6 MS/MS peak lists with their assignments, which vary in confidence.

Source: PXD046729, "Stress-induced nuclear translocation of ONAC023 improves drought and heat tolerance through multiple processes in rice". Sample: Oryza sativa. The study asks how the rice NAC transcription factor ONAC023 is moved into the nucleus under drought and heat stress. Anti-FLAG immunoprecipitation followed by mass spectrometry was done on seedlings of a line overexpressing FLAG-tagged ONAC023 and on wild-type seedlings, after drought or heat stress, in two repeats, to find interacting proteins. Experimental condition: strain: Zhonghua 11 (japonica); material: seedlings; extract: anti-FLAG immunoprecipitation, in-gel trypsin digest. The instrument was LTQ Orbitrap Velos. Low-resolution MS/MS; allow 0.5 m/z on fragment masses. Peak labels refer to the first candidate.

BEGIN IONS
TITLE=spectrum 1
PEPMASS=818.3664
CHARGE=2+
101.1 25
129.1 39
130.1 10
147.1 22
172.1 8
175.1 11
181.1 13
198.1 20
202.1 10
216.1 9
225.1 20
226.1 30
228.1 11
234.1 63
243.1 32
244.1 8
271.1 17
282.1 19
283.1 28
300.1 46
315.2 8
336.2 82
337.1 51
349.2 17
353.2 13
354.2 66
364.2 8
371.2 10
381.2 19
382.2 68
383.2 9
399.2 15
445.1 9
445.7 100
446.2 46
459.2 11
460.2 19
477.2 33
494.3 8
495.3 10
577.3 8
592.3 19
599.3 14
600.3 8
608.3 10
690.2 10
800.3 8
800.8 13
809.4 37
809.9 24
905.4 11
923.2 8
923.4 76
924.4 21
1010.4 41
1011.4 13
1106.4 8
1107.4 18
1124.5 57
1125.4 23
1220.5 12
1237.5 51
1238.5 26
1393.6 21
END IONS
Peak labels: no ion series assigned
Peptide matches: no peptide assigned
Neutral mass: 1634.718 Da

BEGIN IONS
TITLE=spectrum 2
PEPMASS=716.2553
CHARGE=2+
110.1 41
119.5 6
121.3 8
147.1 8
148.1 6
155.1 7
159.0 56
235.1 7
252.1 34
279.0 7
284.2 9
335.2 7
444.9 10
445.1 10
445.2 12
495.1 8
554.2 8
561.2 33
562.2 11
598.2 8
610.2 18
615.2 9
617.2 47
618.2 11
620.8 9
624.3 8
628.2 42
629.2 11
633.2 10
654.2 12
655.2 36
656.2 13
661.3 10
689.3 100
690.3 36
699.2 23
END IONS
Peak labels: no ion series assigned
Peptide matches: not identified
Neutral mass: 1430.496 Da

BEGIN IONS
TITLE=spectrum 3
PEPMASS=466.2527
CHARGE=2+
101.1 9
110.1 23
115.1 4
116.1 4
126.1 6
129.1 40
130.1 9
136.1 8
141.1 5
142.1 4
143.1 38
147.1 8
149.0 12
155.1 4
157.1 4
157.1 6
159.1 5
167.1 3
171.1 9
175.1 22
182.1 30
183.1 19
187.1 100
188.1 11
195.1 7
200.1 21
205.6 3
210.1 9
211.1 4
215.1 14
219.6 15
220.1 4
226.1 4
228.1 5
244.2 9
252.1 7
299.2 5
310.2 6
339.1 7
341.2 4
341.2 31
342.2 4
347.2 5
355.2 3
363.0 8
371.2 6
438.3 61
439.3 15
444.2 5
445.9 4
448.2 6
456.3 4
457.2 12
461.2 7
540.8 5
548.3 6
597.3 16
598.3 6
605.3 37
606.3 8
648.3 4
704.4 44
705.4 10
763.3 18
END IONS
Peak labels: no ion series assigned
Peptide matches: unidentified
Neutral mass: 930.491 Da

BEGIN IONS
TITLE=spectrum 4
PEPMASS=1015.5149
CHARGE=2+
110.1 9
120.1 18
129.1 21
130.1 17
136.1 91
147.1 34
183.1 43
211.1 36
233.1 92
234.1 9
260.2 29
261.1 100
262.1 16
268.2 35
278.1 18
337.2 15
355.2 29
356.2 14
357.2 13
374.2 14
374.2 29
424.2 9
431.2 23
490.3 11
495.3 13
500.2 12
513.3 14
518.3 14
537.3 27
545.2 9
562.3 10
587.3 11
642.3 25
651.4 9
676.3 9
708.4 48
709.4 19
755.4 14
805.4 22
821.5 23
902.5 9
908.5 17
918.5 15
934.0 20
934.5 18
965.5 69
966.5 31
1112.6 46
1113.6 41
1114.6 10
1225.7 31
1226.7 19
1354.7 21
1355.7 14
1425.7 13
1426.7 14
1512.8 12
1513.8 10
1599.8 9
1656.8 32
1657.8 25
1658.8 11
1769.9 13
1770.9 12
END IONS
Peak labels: 147.1 is y1, 260.2 is y2, 1599.8 is y12, 1656.8 is y13, 1769.9 is y14, 261.1 is b2, 374.2 is b3, 431.2 is b4, 129.1 is y1-H2O, 233.1 is a2, 120.1 is imm. F
Peptide matches:
- EMLGQPT(+79.97)FRLAM(+15.99)WLLK (prob. 98%)
Formula: C90H145N22O25PS2
Precursor error: +10.9 ppm
Share of listed intensity explained: 26%
Neutral mass: 2029.015 Da

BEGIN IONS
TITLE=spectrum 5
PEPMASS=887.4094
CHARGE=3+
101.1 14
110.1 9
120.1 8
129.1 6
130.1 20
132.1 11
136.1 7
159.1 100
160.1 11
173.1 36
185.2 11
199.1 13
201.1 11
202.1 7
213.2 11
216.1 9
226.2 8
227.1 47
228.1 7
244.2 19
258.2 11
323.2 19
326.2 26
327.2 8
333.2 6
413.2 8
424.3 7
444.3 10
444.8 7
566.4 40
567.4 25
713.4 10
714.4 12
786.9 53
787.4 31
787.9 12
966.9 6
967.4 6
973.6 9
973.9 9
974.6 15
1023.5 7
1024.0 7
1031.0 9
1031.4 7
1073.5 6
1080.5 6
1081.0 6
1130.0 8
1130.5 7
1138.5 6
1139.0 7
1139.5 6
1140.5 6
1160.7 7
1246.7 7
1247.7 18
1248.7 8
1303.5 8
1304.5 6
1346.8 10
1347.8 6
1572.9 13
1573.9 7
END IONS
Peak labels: no ion series assigned
Peptide matches: no reliable match
Neutral mass: 2659.206 Da

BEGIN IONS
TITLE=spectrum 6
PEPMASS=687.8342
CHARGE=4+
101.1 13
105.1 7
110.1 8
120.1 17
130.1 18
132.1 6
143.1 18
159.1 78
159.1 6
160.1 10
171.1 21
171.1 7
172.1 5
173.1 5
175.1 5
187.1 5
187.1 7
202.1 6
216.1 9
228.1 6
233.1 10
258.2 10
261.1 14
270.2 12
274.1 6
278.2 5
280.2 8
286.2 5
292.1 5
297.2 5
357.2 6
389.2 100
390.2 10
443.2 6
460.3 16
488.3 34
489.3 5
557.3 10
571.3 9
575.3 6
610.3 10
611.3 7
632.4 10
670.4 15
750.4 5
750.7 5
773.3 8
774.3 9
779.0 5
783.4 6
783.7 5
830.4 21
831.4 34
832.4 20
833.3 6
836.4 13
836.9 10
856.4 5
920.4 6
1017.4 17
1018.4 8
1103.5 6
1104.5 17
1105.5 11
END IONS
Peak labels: no ion series assigned
Peptide matches: no peptide assigned
Neutral mass: 2747.308 Da